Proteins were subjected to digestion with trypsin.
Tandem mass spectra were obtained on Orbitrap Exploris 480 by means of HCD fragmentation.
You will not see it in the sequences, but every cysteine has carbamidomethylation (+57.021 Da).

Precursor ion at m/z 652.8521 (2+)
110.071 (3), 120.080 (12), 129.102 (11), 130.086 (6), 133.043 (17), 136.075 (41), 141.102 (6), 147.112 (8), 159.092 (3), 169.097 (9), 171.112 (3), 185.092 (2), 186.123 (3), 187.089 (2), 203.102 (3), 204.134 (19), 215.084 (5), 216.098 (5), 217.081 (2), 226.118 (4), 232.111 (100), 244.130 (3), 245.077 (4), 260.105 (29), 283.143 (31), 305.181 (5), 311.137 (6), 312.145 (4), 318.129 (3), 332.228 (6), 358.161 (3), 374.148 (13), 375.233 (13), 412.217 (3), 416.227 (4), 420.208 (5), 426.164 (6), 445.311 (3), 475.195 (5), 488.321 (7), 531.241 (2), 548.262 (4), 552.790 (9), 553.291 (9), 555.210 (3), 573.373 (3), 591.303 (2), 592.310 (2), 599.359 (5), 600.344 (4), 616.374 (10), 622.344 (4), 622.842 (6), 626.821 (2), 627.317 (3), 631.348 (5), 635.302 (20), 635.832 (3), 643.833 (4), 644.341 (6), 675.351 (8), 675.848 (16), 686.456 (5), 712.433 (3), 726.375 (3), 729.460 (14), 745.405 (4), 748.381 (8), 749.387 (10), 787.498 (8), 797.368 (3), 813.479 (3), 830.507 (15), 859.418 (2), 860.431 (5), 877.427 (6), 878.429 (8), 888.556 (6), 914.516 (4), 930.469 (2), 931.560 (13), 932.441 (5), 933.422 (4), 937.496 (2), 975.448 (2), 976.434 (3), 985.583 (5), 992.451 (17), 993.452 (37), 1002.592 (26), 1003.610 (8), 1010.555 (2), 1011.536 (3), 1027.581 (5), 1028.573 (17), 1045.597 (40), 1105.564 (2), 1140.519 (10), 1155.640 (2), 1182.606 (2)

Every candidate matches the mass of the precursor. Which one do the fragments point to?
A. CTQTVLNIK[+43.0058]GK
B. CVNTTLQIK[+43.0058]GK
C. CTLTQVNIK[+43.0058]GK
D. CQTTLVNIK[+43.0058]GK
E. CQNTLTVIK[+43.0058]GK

Answer: B

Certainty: fairly confident
Fragment matches:
- y1, 147.112
- y2, 204.134
- y3, 375.233
- y4, 488.321
- y5, 616.374
- y6, 729.460
- y7, 830.507
- y8, 931.560
- y9, 1045.597
- b2, 260.105
- b3, 374.148
- b4, 475.195
- b8, 930.469
- y1-H2O, 129.102
- y1-NH3, 130.086
- y2-H2O, 186.123
- y6-NH3, 712.433
- y7-NH3, 813.479
- y9-H2O, 1027.581
- y9-NH3, 1028.573
- a1, 133.043
- a2, 232.111
- prec-NH3++, 644.341
- internal TT-H2O, 185.092
- internal TT, 203.102
- internal NT, 216.098